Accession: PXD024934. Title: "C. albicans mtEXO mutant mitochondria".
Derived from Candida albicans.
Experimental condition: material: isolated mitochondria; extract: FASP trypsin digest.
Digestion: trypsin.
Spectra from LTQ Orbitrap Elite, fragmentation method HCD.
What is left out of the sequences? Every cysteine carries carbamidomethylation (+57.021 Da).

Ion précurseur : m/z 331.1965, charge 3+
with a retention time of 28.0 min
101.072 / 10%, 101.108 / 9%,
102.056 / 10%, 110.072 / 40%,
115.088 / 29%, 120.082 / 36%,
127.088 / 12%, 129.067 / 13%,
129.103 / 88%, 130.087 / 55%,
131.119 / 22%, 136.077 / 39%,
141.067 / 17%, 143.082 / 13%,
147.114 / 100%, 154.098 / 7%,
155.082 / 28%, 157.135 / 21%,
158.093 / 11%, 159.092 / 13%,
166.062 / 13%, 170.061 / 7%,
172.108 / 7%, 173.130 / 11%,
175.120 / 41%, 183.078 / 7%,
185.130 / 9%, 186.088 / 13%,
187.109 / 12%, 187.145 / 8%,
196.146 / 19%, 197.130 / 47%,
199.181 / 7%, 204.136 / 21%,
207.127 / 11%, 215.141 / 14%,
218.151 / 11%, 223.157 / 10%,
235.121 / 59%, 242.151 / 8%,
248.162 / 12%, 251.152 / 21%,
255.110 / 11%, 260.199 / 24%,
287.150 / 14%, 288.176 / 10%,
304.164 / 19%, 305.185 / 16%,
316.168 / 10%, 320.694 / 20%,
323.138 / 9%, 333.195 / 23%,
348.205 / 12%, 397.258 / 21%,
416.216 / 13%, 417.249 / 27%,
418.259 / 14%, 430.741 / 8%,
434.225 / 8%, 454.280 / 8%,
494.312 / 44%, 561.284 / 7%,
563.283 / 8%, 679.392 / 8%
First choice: IQAANPHLK (prob. 0.99)
Modifications: none; Formula: C44H74N14O12; Calculated mass: 990.5611 Da; Cleavages seen: 6 of 8; Order taken from the database: I1-Q2, A4-N5
What each peak is: 147.114 = y1; 129.103 = y1-H2O; 130.087 = y1-NH3; 494.312 = y4; 110.072 = immonium H; 260.199 = y2; 397.258 = y3; 348.205 = internal PHL; 101.072 = immonium Q; 101.108 = immonium K; 242.151 = b2; 679.392 = y6